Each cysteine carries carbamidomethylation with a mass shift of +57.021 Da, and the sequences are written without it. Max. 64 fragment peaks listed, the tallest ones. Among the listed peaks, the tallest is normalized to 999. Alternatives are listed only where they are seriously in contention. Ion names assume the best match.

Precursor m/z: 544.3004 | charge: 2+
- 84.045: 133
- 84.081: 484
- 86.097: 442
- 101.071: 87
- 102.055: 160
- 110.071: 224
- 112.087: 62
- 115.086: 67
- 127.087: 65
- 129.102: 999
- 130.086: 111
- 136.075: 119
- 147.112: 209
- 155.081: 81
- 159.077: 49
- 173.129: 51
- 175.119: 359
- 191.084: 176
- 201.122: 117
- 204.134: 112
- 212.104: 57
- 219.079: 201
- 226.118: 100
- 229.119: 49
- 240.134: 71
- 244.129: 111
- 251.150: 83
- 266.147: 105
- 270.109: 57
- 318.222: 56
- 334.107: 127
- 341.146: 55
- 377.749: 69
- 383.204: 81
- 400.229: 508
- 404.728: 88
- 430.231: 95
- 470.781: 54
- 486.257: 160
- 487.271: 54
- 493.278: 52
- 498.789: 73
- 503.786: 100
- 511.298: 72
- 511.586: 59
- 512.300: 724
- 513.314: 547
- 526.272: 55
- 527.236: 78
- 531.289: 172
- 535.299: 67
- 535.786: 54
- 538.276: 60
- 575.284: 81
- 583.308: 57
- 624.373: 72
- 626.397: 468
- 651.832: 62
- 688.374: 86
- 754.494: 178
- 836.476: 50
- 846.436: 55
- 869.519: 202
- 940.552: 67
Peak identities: 175.119: y1; 400.229: y3; 513.314: y4; 626.397: y5; 754.494: y6; 377.749: y6++; 869.519: y7; 940.552: y8; 470.781: y8++; 219.079: b2; 334.107: b3; 575.284: b5; 688.374: b6; 383.204: y3-NH3; 155.081: b2-CH4SO; 270.109: b3-CH4SO; 624.373: b6-CH4SO; 191.084: a2; 512.300: prec-CH4SO++; 535.299: prec-H2O++; 535.786: prec-NH3++; 84.045: Q-NH3 immonium; 84.081: K-NH3 immonium; 86.097: L/I immonium; 101.071: Q immonium; 112.087: R-NH3 immonium
Peptide: M[Oxidation]ADKILPQR, 99%
PTMs: oxidation on M1
Chemical formula: C46H82N14O14S
Calculated monoisotopic mass: 1086.5856 Da
Precursor error: +0.6 ppm
Intensity explained: 56%
Measured neutral mass: 1086.586 Da
Order taken from the database: P7-Q8

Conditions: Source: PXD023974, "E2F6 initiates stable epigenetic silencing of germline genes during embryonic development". In terms of species, the sample is from Mus musculus. Sample details: strain: E14TG2a embryonic stem cells; material: nuclear extract; genotype: control (no tagged E2F6); treatment: anti-HA immunoprecipitation. MS used: Q Exactive Plus.